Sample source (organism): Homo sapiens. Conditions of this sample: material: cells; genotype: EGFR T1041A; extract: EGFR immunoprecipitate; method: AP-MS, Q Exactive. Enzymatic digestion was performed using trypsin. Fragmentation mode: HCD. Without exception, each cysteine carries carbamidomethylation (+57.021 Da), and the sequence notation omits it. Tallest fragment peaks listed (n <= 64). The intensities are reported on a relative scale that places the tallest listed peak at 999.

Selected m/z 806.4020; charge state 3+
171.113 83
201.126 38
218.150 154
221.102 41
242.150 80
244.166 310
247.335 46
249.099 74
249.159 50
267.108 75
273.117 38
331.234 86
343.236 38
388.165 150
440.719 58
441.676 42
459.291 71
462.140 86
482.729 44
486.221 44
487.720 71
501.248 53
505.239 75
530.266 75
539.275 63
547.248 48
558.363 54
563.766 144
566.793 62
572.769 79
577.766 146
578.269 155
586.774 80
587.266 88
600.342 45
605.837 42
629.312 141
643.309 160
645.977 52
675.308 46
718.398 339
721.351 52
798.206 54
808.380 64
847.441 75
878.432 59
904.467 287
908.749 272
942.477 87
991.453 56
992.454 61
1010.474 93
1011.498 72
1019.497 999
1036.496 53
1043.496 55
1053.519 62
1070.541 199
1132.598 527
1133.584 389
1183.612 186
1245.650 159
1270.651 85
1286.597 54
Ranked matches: {"EHKDNIGSQYLLN(+0.98)WCVQIAK": 0.99}
Molecular formula: C107H165N29O33S | Monoisotopic mass: 2416.1845 Da | Protein match: Epidermal growth factor receptor (EGFR, P00533) | Protein's organism: Homo sapiens | Precursor neutral mass: 2416.184 Da
Peak labels: 218.150 is y2; 331.234 is y3; 459.291 is y4; 558.363 is y5; 718.398 is y6; 904.467 is y7; 1019.497 is y8; 1132.598 is y9; 566.793 is y9^2; 1245.650 is y10; 267.108 is b2; 505.239 is b9^2; 586.774 is b10^2; 643.309 is b11^2; 201.126 is y2-NH3; 249.099 is b2-H2O; 991.453 is b9-H2O; 992.454 is b9-NH3; 577.766 is b10-H2O^2; 171.113 is int(IG); 242.150 is int(QI); 273.117 is int(GSQ); 388.165 is int(CVQ); 501.248 is int(CVQI); 578.269 is b10-H2O^2 isotope